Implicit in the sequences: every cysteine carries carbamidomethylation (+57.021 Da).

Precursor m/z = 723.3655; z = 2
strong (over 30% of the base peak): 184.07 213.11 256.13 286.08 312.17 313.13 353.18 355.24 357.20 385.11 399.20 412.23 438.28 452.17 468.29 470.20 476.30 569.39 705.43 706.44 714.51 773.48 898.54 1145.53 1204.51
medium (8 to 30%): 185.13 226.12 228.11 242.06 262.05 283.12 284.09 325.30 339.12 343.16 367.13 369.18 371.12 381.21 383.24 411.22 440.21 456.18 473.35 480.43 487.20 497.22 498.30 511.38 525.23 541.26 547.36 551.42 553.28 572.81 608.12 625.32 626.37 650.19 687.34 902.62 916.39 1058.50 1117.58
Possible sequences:
1. LQSSQEPEAPPPR(+10.01) (high, 99%)
Theoretical neutral mass: 1444.7186 Da; Explained intensity: 24%; Bonds covered: 6 of 12; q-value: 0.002; Protein match: Melanoma-associated antigen D2 (MAGED2, Q9UNF1); Measured neutral mass: 1444.716 Da; Order not shown by the fragments: L1-Q2, S4-Q5, P7-E8, P10-R13
Annotation: 1204.51 y11+; 773.48 y7+; 476.30 y4+; 399.20 b4-NH3+; 312.17 b3-NH3+; 452.17 y8++; 714.51 precursor-H2O++; 902.62 y8+; 547.36 y5+; 1117.58 y10+; 242.06 b2+

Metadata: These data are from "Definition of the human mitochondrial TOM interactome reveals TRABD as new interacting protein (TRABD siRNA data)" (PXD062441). Sample from Homo sapiens. Recorded for this sample: strain: HEK293 Flp-In T-REx; material: whole cell lysate; medium: SILAC DMEM high glucose with 10% dialyzed FBS; time: 72 h after siRNA transfection; silac mix: TRABD siRNA versus non-targeting siRNA. Digestion enzyme: trypsin. Peptides were fragmented with HCD and the spectra were recorded on Orbitrap Ascend. Fragments were measured at unit resolution, so match them within 0.5 m/z.